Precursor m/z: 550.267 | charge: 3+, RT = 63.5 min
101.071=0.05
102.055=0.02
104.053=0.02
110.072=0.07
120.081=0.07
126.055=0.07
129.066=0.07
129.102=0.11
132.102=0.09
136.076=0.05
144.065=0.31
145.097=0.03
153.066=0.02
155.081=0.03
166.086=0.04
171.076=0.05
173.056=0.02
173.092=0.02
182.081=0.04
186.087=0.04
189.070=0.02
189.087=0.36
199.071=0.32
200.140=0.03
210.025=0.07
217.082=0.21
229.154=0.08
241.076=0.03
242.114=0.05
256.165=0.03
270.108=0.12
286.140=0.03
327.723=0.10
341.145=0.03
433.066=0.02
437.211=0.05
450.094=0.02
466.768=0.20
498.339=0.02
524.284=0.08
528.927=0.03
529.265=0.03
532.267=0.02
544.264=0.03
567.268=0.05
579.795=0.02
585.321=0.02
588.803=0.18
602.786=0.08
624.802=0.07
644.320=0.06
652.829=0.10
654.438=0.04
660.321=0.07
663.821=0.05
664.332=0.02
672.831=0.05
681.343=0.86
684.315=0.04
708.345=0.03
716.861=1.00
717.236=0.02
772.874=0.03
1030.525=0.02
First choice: DTAGQEDYDRLRPL
Confidence in the match: 99%
Other contenders: none
Modifications: none
Chemical formula: C69H109N21O26
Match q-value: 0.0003
Neutral mass: 1647.779 Da
Order not shown by the fragments: D1-T2, Y8-D9, L11-R12
Annotated peaks: 716.861 y12^2, 681.343 y11^2, 189.087 a2, 199.071 b2-H2O, 217.082 b2, 466.768 y7^2, 588.803 y9^2, 270.108 b3-H2O, 652.829 y10^2, 327.723 y5^2, 132.102 y1, 524.284 y8^2, 229.154 y2, 129.066 AG internal, 644.320 y10-NH3^2, 672.831 y11-NH3^2, 101.071 imm Q, 136.076 imm Y, 186.087 GQ internal, 654.438 y5, 145.097 TA-CO internal, 708.345 y12-NH3^2, 155.081 TA-H2O internal, 544.264 parent-H2O^3, 102.055 imm E, 498.339 y4, 579.795 y9-H2O^2, 1030.525 y8-NH3, 173.092 TA internal

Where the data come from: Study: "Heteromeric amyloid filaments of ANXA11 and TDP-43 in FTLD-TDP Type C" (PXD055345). Organism(s): Homo sapiens. The sample: material: prefrontal cortex, sarkosyl-insoluble filament extract; clinical group: FTLD-TDP type C; extract: sarkosyl-insoluble, chymotrypsin digest; fraction: 1. The peptides result from digestion with chymotrypsin. Measured on Q Exactive Plus (HCD).